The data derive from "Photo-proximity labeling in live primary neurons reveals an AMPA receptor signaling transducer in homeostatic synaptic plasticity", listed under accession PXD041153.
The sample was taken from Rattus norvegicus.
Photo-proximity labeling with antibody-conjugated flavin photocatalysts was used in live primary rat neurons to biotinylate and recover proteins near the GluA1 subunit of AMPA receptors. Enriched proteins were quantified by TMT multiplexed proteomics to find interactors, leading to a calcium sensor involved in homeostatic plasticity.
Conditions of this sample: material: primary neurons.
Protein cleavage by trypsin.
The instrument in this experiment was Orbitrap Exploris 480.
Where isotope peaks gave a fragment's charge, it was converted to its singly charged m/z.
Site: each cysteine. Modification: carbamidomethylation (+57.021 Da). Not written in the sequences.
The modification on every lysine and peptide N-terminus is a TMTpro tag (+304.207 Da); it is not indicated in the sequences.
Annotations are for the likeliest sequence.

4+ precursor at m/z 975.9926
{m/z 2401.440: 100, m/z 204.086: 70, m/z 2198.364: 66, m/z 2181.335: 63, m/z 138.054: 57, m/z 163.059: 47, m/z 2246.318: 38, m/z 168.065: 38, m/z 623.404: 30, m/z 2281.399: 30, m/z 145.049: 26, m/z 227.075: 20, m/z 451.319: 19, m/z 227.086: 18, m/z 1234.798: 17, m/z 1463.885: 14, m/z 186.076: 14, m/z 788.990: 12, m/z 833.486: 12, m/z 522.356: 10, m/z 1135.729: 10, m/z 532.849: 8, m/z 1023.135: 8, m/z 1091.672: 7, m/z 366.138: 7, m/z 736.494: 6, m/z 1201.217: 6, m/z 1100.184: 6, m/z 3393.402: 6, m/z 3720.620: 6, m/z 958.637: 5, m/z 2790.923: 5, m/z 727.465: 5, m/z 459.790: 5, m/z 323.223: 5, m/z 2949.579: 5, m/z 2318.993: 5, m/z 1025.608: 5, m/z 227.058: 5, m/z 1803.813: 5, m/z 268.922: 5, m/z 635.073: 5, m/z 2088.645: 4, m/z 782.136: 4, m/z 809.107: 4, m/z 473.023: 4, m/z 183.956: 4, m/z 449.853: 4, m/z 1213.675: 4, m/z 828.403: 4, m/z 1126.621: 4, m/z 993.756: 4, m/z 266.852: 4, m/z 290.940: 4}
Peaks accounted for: 451.319 -> y1+, 522.356 -> y2+, 623.404 -> y3+, 736.494 -> y4+, 532.849 -> b4++, 1135.729 -> b5+, 1234.798 -> b6+, 138.054 -> oxonium HexNAc fragment, 168.065 -> oxonium HexNAc-2H2O, 186.076 -> oxonium HexNAc-H2O, 204.086 -> oxonium HexNAc, 366.138 -> oxonium HexHexNAc, 1201.217 -> Y1++, 2198.364 -> Y0+, 2401.440 -> Y1+
Peptide candidates:
- VLKDAVNN(HexNAc2Hex8)ITAK (highly likely, 90%)
Modified residues: an N-glycan of composition HexNAc2Hex8 on N8
Molecular formula: C144[13C]21H281N21[15N]6O77
Calculated mass: 3899.9429 Da
Precursor error: -0.4 ppm
Protein: Voltage-dependent calcium channel subunit alpha-2/delta-1 (Cacna2d1, P54290)
Residues: 316-327
Taxon: Rattus norvegicus
Neutral mass: 3899.941 Da
Order not fixed by the main ion series: V1-D4